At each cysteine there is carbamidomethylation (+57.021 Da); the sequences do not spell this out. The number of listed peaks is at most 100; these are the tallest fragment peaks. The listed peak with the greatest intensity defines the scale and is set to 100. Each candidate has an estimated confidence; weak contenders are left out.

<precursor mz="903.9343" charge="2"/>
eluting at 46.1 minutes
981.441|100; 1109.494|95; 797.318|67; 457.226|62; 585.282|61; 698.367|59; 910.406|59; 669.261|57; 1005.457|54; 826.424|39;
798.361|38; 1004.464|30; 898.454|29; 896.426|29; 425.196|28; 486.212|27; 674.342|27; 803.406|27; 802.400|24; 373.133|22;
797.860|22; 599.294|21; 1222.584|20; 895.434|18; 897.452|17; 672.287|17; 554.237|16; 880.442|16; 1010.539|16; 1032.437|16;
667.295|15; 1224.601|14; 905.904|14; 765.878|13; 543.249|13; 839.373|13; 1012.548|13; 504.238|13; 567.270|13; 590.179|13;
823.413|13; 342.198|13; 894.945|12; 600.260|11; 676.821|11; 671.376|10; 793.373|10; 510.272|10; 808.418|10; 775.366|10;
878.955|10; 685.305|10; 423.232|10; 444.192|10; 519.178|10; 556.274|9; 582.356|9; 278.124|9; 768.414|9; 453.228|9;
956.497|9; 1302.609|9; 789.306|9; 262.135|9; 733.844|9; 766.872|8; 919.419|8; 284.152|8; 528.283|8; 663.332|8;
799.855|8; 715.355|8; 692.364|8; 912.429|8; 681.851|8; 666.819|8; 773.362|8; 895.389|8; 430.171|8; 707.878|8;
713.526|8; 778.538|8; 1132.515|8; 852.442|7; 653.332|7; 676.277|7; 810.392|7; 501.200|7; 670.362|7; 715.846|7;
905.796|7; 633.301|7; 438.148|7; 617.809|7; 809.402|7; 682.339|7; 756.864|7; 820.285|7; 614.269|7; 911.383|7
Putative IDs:
1. LVEDQIQALQDEYDK (0.99)
Modifications: none
Precursor error: -7.9 ppm
Cleavages seen: 12 of 14
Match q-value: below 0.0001
Observed mass: 1805.854 Da
Residues whose order the peaks leave open: L1-V2, D14-K15
Peak annotations: 262.135: y2; 342.198: b3; 373.133: int. EDQ; 425.196: y3; 457.226: b4; 486.212: int. EDQI; 554.237: y4; 567.270: b5-H2O; 585.282: b5; 666.819: y11-H2O^2+; 669.261: y5; 698.367: b6; 797.318: y6; 797.860: y13^2+; 798.361: y13^2+ 13C; 808.418: b7-H2O; 809.402: b7-NH3; 826.424: b7; 880.442: b8-NH3; 894.945: parent-H2O^2+; 895.434: parent-NH3^2+; 897.452: b8; 910.406: y7; 981.441: y8; 1010.539: b9; 1109.494: y9; 1222.584: y10

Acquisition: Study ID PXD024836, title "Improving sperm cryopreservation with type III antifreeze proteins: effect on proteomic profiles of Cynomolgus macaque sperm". Washed sperm were sonicated in lysis buffer, and protein was quantified by BCA and digested with trypsin. Peptides were separated on a 25 cm C18 column with a nanoElute UHPLC and analysed label-free on a timsTOF Pro in PASEF mode. Recorded for this sample: organism: Macaca fascicularis; material: sperm. For digestion, trypsin was used. Source instrument: timsTOF Pro.